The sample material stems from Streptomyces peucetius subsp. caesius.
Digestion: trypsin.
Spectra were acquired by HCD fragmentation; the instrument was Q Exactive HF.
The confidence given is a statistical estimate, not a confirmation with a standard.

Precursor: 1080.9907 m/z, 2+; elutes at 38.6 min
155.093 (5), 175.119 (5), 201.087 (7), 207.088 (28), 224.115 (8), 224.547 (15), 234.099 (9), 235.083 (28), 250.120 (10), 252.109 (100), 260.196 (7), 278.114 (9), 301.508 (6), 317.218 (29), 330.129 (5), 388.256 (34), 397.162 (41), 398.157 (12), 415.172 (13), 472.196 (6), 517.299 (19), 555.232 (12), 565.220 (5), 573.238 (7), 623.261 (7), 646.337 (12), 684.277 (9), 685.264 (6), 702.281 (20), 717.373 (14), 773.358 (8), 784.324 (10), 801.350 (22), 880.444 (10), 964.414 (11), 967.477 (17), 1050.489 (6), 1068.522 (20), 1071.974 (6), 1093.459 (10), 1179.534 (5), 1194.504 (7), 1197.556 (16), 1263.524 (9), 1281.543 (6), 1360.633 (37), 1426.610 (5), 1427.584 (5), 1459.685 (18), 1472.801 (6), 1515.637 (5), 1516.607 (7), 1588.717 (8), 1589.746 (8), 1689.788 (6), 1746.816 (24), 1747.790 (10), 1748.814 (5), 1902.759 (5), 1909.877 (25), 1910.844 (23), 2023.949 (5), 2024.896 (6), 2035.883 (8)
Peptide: HNYGTEVYETSYAEEAGIK - 0.99
Modified residues: none | Calculated monoisotopic mass: 2159.9647 Da | Mass error: +1.0 ppm | Cleavages seen: 17 of 18 | Organism: Streptomyces peucetius
Ion assignments:
155.093 5 unknown
175.119 5 unknown
201.087 7 int. AE
207.088 28 unknown
224.115 8 a2
224.547 15 unknown
234.099 9 b2-H2O
235.083 28 b2-NH3
250.120 10 int. NY-CO
252.109 100 b2
260.196 7 y2
278.114 9 int. NY
301.508 6 unknown
317.218 29 y3
330.129 5 int. AEE
388.256 34 y4
397.162 41 b3-H2O
398.157 12 unknown
415.172 13 b3
472.196 6 b4
517.299 19 y5
555.232 12 b5-H2O
565.220 5 unknown
573.238 7 b5
623.261 7 unknown
646.337 12 y6
684.277 9 b6-H2O
685.264 6 b6-NH3
702.281 20 b6
717.373 14 y7
773.358 8 a7
784.324 10 b7-NH3
801.350 22 b7
880.444 10 y8
964.414 11 b8
967.477 17 y9
1050.489 6 unknown
1068.522 20 y10
1071.974 6 p-H2O²⁺
1093.459 10 b9
1179.534 5 y11-H2O
1194.504 7 b10
1197.556 16 y11
1263.524 9 b11-H2O
1281.543 6 b11
1360.633 37 y12
1426.610 5 b12-H2O
1427.584 5 b12-NH3
1459.685 18 y13
1472.801 6 unknown
1515.637 5 b13
1516.607 7 unknown
1588.717 8 y14
1589.746 8 unknown
1689.788 6 y15
1746.816 24 y16
1747.790 10 unknown
1748.814 5 unknown
1902.759 5 unknown
1909.877 25 y17
1910.844 23 unknown
2023.949 5 y18
2024.896 6 unknown
2035.883 8 unknown